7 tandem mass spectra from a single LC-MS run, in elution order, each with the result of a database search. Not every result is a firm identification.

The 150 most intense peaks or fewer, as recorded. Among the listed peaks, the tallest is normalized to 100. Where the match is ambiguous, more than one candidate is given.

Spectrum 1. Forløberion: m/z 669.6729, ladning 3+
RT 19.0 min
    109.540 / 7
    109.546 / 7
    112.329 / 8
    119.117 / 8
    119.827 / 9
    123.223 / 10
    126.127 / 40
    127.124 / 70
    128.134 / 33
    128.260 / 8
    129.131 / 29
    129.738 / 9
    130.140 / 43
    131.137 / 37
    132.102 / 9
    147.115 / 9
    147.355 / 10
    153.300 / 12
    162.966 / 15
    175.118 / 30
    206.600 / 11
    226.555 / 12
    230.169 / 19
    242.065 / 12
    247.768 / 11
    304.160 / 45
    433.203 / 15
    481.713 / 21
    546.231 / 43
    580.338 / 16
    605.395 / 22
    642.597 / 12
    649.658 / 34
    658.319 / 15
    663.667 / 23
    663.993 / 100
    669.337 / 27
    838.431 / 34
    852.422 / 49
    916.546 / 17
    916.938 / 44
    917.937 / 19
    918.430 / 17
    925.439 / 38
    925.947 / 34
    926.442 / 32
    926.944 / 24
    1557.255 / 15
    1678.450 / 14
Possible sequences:
1. (tmt)-K(tmt)AEEERDEEEER: tentative, 60%
Measured neutral mass: 2005.997 Da
Annotation: 126.127 (reporter ion), 127.124 (reporter ion), 128.134 (reporter ion), 129.131 (reporter ion), 130.140 (reporter ion), 131.137 (reporter ion), 175.118 (y1+), 230.169 (whole tag), 304.160 (y2+), 433.203 (y3+), 481.713 (y7++), 546.231 (y8++), 663.667 (p-H2O+++), 663.993 (p-NH3+++), 852.422 (b10++), 916.546 (b4+), 916.938 (b11++)

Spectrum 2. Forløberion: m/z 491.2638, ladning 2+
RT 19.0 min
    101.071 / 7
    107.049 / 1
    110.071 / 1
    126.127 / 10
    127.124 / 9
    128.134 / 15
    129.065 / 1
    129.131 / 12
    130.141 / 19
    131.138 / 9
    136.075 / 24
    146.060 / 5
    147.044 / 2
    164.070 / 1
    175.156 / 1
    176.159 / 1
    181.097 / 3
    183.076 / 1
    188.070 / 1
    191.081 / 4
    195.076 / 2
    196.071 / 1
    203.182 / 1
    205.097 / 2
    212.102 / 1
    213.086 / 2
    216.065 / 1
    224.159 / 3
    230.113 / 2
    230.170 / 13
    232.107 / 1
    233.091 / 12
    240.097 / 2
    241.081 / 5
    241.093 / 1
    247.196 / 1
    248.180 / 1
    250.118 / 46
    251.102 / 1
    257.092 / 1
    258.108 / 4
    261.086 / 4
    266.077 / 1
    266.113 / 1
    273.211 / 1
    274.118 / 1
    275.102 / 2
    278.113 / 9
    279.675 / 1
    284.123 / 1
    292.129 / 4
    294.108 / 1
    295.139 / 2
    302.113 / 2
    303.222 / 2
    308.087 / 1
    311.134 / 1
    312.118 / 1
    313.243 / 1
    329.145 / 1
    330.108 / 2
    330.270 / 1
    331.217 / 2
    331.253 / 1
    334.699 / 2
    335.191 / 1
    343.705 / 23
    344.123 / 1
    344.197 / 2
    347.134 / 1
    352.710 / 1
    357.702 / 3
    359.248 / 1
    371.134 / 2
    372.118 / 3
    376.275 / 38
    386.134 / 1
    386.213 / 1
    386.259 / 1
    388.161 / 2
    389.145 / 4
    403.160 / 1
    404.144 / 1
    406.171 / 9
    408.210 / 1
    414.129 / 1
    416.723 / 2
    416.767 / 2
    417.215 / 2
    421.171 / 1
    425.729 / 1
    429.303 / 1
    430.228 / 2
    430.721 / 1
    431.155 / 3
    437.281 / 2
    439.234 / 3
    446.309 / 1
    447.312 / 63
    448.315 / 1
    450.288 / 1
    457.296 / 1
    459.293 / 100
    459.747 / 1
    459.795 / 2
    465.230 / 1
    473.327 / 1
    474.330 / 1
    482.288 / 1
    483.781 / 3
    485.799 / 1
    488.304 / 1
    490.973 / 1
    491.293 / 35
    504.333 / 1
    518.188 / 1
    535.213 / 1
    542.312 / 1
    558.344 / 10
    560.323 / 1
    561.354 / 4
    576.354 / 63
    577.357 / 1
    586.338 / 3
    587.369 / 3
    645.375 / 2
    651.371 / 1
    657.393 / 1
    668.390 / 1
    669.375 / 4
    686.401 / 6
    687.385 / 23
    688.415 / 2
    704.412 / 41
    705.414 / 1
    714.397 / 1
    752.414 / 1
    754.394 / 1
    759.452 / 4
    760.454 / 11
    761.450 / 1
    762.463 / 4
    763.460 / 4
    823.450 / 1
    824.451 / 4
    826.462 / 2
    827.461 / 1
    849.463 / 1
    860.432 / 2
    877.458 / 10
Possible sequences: not identified
Measured neutral mass: 980.513 Da

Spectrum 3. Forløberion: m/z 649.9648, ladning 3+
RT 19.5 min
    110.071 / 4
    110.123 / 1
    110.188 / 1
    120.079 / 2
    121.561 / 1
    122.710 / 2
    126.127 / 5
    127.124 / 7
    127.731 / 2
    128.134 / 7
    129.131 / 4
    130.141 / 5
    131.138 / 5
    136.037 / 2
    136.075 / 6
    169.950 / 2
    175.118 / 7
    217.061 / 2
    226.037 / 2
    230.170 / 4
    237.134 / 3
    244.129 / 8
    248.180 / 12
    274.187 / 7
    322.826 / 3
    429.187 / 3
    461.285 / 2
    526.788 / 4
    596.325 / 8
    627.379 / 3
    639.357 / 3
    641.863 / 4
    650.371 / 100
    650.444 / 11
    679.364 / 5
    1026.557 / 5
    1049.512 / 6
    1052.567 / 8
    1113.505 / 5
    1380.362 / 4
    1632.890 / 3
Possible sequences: no peptide assigned
Measured neutral mass: 1946.873 Da

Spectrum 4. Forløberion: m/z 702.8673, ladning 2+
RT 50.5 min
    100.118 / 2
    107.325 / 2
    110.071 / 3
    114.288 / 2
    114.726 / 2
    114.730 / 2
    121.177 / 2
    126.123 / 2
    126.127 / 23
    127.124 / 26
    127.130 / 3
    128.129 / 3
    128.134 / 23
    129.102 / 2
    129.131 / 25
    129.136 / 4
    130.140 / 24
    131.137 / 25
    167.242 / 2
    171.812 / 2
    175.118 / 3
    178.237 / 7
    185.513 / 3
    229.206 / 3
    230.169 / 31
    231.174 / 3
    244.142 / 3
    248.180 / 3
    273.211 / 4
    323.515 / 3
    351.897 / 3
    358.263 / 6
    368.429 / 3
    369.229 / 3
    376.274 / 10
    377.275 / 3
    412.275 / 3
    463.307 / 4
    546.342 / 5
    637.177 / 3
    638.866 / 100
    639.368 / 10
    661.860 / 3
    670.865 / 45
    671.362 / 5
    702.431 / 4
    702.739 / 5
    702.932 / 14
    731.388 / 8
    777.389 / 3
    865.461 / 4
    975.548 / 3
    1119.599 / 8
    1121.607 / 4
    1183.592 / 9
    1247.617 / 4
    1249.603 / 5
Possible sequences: no reliable match
Measured neutral mass: 1403.720 Da

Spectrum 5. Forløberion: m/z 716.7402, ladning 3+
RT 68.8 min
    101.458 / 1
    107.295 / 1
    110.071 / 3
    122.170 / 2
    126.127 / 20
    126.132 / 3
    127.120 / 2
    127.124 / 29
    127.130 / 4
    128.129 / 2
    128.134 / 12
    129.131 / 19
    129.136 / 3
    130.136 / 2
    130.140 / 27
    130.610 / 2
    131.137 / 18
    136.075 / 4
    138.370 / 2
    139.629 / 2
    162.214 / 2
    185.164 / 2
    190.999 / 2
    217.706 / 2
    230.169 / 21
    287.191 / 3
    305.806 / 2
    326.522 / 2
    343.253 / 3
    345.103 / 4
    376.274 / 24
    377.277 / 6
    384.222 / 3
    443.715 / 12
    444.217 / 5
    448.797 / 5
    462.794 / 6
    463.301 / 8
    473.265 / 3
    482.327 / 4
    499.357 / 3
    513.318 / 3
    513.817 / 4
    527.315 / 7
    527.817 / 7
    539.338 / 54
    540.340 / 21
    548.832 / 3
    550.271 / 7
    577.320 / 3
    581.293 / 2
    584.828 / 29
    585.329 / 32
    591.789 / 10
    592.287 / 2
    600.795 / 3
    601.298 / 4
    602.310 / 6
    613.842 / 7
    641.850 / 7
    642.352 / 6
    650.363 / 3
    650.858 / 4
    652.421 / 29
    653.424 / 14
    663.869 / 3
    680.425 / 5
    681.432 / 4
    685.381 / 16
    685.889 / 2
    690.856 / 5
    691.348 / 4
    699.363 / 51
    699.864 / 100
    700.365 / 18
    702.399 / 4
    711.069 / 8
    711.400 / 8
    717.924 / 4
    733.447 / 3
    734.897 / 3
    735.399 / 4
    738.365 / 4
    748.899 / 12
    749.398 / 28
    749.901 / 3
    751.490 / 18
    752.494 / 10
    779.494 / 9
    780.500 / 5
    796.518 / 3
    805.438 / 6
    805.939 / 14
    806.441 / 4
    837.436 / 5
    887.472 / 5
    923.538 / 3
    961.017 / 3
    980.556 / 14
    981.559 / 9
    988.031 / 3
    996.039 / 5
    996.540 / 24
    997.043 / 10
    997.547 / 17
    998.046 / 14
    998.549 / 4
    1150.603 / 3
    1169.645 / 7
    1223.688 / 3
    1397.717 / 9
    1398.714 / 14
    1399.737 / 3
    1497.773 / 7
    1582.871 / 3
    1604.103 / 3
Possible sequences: none found
Measured neutral mass: 2147.199 Da

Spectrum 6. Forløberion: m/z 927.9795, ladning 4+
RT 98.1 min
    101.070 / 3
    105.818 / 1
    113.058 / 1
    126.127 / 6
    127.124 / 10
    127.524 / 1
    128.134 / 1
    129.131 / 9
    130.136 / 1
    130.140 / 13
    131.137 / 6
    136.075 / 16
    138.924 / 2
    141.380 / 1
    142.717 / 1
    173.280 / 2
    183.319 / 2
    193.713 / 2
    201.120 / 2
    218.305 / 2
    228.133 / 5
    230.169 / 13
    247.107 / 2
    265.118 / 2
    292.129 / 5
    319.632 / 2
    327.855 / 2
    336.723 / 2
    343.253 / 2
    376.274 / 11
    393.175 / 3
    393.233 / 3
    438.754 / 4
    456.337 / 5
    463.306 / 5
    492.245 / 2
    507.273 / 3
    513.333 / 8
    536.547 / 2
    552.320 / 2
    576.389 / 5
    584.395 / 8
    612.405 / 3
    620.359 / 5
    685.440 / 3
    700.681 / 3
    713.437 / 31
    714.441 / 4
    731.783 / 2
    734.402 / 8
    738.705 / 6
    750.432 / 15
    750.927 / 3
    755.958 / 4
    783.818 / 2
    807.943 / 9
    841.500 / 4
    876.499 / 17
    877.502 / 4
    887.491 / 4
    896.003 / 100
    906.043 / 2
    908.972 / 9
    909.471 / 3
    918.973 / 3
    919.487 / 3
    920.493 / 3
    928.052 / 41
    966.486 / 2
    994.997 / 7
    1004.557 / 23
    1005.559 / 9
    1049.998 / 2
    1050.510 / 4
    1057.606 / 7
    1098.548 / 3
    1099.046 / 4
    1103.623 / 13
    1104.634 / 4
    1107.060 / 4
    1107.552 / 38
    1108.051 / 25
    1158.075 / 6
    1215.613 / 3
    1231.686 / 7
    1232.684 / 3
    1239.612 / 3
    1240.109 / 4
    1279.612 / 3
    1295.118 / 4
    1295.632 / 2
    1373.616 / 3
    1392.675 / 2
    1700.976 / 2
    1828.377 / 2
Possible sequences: no confident match
Measured neutral mass: 3707.889 Da

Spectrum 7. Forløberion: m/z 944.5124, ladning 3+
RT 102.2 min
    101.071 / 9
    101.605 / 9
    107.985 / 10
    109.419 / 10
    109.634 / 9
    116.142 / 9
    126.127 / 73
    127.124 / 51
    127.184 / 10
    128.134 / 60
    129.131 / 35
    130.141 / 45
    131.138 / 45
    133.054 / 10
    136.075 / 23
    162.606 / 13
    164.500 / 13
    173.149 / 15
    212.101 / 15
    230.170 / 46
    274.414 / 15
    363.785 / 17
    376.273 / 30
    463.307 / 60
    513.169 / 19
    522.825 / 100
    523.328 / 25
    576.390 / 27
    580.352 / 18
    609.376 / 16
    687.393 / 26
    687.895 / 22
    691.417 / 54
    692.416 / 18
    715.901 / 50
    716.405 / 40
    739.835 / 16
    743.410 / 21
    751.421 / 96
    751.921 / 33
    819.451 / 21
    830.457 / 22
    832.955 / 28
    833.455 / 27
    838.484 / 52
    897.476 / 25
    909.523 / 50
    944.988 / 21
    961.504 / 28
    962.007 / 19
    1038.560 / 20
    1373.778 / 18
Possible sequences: none found
Measured neutral mass: 2830.515 Da
Several fragments fit a peptide of similar m/z: (tmt)-K(tmt)QTIDNSQGAYQEAFDISK(tmt) (3+, m/z 944.18): 376.273 (y1+), 463.307 (y2+), 576.390 (y3+), 691.417 (y4+), 838.484 (y5+), 909.523 (y6+), 1038.560 (y7+), 1373.778 (b8+)

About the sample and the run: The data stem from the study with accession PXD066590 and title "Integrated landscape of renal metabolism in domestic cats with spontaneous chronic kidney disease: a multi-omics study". In terms of species, the sample is from Felis catus. The sample: material: kidney cortex. Peptides were produced with trypsin as the protease. The mass spectrometer used for acquisition was Orbitrap Fusion Lumos.